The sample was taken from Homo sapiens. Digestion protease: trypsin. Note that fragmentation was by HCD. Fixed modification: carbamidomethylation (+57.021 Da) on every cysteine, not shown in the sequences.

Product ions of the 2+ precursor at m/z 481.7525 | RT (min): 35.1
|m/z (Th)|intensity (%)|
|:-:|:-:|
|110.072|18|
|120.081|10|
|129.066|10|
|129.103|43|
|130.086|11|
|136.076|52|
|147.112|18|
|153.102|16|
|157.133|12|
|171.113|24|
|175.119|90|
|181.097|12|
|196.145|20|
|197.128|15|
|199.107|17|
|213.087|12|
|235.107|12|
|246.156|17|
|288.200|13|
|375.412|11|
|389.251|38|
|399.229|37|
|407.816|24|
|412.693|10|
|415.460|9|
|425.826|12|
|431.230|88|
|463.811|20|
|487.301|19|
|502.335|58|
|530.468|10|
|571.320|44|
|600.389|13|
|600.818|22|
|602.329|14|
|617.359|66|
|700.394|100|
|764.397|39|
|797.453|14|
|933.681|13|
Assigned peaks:
mz,ion
171.113,a(2)
175.119,y(1)
181.097,b(2)-H2O
199.107,b(2)
288.200,y(2)
389.251,y(3)
399.229,y(7)-CH4SO²⁺
431.230,y(7)²⁺
502.335,y(4)
617.359,y(5)
700.394,y(6)-CH4SO
764.397,y(6)
797.453,y(7)-CH4SO
Match: TPM(+15.99)DLTIR
Conf.: almost certain
Elemental formula: C40H71N11O14S
Precursor error: +0.2 ppm
Bond coverage: 7 of 7
Neutral mass: 961.490 Da
Residues the ladder does not order: none